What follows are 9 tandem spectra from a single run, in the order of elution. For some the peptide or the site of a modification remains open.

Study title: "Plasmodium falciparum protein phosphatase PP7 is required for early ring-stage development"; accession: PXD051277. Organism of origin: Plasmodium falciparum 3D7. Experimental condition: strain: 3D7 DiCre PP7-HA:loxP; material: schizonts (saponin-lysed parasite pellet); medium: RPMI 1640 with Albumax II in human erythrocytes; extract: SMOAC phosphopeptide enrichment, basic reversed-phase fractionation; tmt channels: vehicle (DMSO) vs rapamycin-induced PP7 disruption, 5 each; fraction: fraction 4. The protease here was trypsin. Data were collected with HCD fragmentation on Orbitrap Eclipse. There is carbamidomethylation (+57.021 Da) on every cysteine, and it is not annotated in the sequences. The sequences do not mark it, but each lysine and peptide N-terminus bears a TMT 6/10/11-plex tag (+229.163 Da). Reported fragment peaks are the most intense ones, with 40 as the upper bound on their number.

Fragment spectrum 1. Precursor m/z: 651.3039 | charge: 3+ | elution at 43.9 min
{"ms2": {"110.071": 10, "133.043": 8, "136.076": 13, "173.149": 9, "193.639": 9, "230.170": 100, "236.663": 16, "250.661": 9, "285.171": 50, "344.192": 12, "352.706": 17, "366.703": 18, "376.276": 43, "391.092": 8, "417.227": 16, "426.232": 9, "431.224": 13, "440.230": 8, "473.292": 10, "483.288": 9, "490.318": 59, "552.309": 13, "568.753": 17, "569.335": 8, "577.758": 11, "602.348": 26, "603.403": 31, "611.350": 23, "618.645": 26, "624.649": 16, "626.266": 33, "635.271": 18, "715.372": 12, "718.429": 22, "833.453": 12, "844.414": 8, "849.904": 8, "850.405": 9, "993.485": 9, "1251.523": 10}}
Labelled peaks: 133.043 = C(cam) immonium, 136.076 = Y immonium, 193.639 = b1^2, 230.170 = tag ion, 250.661 = b2^2, 285.171 = b3-98^2, 366.703 = b4-98^2, 376.276 = y1, 391.092 = int CDD, 417.227 = y5^2, 431.224 = b5-98^2, 473.292 = y2-17, 483.288 = b2-17, 490.318 = y2, 568.753 = b7-98^2, 569.335 = b3-98, 603.403 = y3, 618.645 = p-98^3, 626.266 = b8-98^2, 718.429 = y4, 833.453 = y5, 993.485 = y6, 1251.523 = b8-98
Candidate sequences: {"RNS(ph)YECDDLNK": "very strong"}
Measured neutral mass: 1950.890 Da

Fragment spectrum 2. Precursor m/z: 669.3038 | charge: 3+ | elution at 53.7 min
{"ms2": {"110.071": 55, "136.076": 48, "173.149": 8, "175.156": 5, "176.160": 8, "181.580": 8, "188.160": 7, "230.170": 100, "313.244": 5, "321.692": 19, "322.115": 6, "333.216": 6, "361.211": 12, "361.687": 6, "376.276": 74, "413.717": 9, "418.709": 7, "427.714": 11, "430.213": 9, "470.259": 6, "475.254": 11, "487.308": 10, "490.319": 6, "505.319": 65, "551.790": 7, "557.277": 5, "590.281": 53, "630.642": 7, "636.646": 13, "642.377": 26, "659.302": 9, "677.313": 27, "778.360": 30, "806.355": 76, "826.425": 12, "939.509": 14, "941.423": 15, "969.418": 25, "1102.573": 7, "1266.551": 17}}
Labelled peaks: 110.071 = H immonium, 136.076 = Y immonium, 230.170 = tag ion, 321.692 = y3^2, 333.216 = a1, 361.211 = b1, 376.276 = y1, 413.717 = y5-98^2, 470.259 = y6-98^2, 475.254 = b2, 487.308 = y2-18, 505.319 = y2, 551.790 = y7-98^2, 590.281 = b3, 636.646 = p-98^3, 642.377 = y3, 659.302 = b4-18, 677.313 = b4, 778.360 = a5, 806.355 = b5, 826.425 = y5-98, 939.509 = y6-98, 941.423 = a6, 969.418 = b6, 1102.573 = y7-98, 1266.551 = b9-98
Candidate sequences: {"MNDSEYIS(ph)DHEK": "very strong"}
Measured neutral mass: 2004.890 Da

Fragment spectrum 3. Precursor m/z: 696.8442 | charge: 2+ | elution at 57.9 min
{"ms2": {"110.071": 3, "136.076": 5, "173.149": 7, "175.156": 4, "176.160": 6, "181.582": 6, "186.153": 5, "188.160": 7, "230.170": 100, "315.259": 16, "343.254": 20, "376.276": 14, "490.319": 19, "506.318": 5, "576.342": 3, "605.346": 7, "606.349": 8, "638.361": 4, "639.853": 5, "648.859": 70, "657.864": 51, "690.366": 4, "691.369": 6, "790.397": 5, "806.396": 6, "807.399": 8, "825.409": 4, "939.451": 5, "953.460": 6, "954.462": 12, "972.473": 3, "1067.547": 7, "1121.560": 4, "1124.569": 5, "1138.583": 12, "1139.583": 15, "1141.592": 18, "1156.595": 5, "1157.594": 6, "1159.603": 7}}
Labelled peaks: 136.076 = Y immonium, 230.170 = tag ion, 315.259 = a1, 343.254 = b1, 376.276 = y1, 490.319 = y2, 506.318 = b2, 605.346 = y3, 690.366 = b4-98
Candidate sequences: {"LYS(ph)DDNK": "strong"}
Measured neutral mass: 1391.674 Da

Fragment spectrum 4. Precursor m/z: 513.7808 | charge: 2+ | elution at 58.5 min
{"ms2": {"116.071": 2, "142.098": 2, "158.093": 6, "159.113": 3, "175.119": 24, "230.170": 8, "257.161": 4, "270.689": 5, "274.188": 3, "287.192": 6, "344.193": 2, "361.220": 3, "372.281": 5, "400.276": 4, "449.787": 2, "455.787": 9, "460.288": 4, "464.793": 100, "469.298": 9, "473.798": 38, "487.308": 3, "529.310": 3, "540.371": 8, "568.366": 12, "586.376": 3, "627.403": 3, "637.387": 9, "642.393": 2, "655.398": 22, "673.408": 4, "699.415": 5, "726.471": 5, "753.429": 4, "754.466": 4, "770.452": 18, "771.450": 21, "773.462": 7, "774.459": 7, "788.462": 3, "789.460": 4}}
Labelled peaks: 158.093 = y1-17, 175.119 = y1, 230.170 = tag ion, 257.161 = y2-17, 274.188 = y2, 287.192 = b1, 344.193 = y3-17, 361.220 = y3, 372.281 = a2, 400.276 = b2, 460.288 = y4, 464.793 = p-98^2, 469.298 = b3-98, 529.310 = y5-98, 568.366 = b4-98, 642.393 = y6-98, 655.398 = b5-98, 754.466 = b6-98
Candidate sequences: {"GIS(ph)VSVR": "very strong"}
Measured neutral mass: 1025.547 Da

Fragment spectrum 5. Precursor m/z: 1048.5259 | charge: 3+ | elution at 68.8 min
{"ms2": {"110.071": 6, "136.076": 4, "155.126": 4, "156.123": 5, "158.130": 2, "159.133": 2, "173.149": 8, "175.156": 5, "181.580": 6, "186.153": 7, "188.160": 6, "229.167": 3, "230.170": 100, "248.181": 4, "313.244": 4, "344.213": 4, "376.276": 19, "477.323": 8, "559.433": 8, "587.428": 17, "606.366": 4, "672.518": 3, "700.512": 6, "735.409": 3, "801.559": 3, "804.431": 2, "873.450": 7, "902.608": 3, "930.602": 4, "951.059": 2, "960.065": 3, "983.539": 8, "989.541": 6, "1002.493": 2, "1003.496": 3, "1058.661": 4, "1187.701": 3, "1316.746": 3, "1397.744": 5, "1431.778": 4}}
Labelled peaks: 230.170 = tag ion, 376.276 = y1, 477.323 = y2, 559.433 = a1, 587.428 = b1, 606.366 = y3, 672.518 = a2, 700.512 = b2, 735.409 = y4, 801.559 = b3, 804.431 = y5-98, 902.608 = a4, 930.602 = b4, 1058.661 = b5, 1187.701 = b6, 1316.746 = b7
Candidate sequences: {"KLTEQEENGTKES(ph)S(ph)EETK": "weak", "KLTEQEENGT(ph)KESS(ph)EETK": "very weak", "KLTEQEENGT(ph)KES(ph)SEETK": "very weak"}
The fragments leave the site open.
Measured neutral mass: 3142.556 Da

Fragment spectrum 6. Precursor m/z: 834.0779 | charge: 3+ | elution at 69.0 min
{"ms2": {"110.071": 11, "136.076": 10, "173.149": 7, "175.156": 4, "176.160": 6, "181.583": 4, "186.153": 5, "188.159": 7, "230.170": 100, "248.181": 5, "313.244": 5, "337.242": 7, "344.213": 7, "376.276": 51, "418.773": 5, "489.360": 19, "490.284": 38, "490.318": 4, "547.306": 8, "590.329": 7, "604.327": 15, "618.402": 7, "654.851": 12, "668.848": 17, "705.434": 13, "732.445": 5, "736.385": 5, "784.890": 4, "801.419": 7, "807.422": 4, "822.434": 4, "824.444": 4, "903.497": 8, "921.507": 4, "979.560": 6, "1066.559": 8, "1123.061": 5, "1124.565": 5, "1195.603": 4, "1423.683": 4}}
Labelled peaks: 136.076 = Y immonium, 230.170 = tag ion, 344.213 = b1, 376.276 = y1, 489.360 = y2, 490.284 = b4^2, 547.306 = b5^2, 604.327 = b6^2, 618.402 = y3, 668.848 = b7^2, 705.434 = y4, 784.890 = b9-98^2, 801.419 = p-98^3, 903.497 = y6-98, 979.560 = b4, 1066.559 = y7-98, 1195.603 = y8-98, 1423.683 = y10-98
Candidate sequences: {"NKYDNNEYS(ph)ESEIK": "very strong"}
Measured neutral mass: 2499.212 Da

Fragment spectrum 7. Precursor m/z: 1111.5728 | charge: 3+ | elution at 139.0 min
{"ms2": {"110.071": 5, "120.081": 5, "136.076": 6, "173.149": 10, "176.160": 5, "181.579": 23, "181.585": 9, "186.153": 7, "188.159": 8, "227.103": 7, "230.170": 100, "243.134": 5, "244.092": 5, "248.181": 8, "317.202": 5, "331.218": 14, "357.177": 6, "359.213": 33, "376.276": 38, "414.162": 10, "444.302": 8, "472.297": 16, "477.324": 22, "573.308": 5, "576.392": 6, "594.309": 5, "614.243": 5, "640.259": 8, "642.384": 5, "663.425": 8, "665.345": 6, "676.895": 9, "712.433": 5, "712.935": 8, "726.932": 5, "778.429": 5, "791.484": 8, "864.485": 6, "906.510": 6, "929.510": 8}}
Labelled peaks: 120.081 = F immonium, 230.170 = tag ion, 331.218 = a1, 359.213 = b1, 376.276 = y1, 444.302 = a2, 472.297 = b2, 477.324 = y2, 576.392 = y3, 642.384 = b7^2, 663.425 = y4, 676.895 = b8-98^2, 791.484 = y5, 864.485 = b11-98^2, 906.510 = y6
Candidate sequences: {"ELPVKEES(ph)VFEELTEEDQSVTK": "very strong"}
Measured neutral mass: 3331.697 Da

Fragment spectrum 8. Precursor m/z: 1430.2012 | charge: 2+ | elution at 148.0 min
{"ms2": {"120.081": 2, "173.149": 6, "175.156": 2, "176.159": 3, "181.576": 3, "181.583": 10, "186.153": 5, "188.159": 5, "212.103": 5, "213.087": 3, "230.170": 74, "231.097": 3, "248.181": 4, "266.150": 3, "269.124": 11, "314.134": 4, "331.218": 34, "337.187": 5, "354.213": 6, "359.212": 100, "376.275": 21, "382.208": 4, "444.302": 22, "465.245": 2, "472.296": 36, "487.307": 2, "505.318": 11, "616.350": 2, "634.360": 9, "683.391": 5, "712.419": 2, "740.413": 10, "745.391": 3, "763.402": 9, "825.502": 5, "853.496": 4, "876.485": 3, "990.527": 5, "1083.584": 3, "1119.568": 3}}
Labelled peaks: 120.081 = F immonium, 212.103 = int PN, 213.087 = int TE-18, 230.170 = tag ion, 231.097 = int TE, 269.124 = int PNG, 331.218 = a1, 359.212 = b1, 376.275 = y1, 382.208 = int IPNG, 444.302 = a2, 472.296 = b2, 487.307 = y2-18, 505.318 = y2, 616.350 = y3-18, 634.360 = y3, 683.391 = b4, 712.419 = a5, 740.413 = b5, 745.391 = y4-18, 763.402 = y4, 825.502 = a6, 853.496 = b6, 876.485 = y5, 990.527 = y6, 1083.584 = b8, 1119.568 = y7
Candidate sequences: {"EIPNGITETFES(ph)IENIEEEK": "moderate", "EIPNGITET(ph)FESIENIEEEK": "very weak"}
The fragments leave the site open.
Measured neutral mass: 2858.388 Da

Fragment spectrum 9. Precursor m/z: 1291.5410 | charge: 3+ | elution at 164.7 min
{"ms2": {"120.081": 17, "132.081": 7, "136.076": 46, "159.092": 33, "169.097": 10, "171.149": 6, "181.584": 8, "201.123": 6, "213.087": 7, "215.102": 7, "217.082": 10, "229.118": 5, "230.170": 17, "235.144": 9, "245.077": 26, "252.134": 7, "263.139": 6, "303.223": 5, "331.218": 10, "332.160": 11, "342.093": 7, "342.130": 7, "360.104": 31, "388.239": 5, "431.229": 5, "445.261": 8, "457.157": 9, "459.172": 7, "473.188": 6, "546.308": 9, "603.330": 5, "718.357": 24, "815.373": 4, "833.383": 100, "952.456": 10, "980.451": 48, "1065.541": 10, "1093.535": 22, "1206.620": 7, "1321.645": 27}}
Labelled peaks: 120.081 = F immonium, 136.076 = Y immonium, 159.092 = W immonium, 169.097 = int PA, 201.123 = int ID-28, 213.087 = int PD, 215.102 = int VD, 217.082 = int DE-28, 229.118 = int ID, 230.170 = tag ion, 235.144 = int YV-28, 245.077 = int DE, 263.139 = int YV, 303.223 = a1, 331.218 = b1, 332.160 = int PAY, 342.093 = int DED-18, 342.130 = int PDE, 360.104 = int DED, 388.239 = b2, 431.229 = int PAYV, 445.261 = b3, 457.157 = int PDED, 459.172 = int VDED, 473.188 = int DEDL, 546.308 = b4, 603.330 = b5, 718.357 = b6, 815.373 = b7-18, 833.383 = b7, 952.456 = a8, 980.451 = b8, 1065.541 = a9, 1093.535 = b9, 1206.620 = b10, 1321.645 = b11
Candidate sequences: {"TGGTGDDFIIDWPDEDNNDDT(ph)PAYVVDEDLYS": "moderate", "TGGTGDDFIIDWPDEDNNDDTPAYVVDEDLYS(ph)": "very weak", "TGGTGDDFIIDWPDEDNNDDTPAYVVDEDLY(ph)S": "very weak", "TGGTGDDFIIDWPDEDNNDDTPAY(ph)VVDEDLYS": "very weak"}
The fragments leave the site open.
Measured neutral mass: 3871.601 Da